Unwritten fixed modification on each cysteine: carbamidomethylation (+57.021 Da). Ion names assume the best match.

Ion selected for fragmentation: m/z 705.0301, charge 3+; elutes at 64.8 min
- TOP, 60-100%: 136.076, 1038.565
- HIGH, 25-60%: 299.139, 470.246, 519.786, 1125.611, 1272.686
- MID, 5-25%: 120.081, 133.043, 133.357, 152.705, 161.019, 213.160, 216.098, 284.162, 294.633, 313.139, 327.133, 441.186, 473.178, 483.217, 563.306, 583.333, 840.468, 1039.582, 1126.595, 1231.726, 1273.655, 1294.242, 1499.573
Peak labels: 470.246 -> y4 | 583.333 -> y5 +I | 840.468 -> y8 +GSL | 1038.565 -> y10 +PT | 519.786 -> y10^2 | 1125.611 -> y11 +S | 563.306 -> y11^2 | 1272.686 -> y12 +F | 327.133 -> b2 +YY | 299.139 -> a2 | 213.160 -> int. LV | 216.098 -> int. NT | 120.081 -> imm(F) | 136.076 -> imm(Y)
ID: YYNTSLVFSPTGSLIGTHR (90%)
Modified residues: none
Molecular formula: C96H145N25O29
Error: +2.1 ppm
Share of listed intensity explained: 67%
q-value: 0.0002
Species: Aspergillus oryzae
Residues the ladder does not order: N3-V7, P10-T11, G12-L14, G16-R19

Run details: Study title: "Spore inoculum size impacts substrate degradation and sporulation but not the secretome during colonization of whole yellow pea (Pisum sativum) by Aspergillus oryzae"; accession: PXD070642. Organisms in this study: Lathyrus oleraceus and Aspergillus oryzae RIB40. Sample conditions: material: aqueous extract of colonized pea; time: 7 days; medium: whole yellow pea (solid-state fermentation). enzyme=trypsin. Instrument = Orbitrap Exploris 480.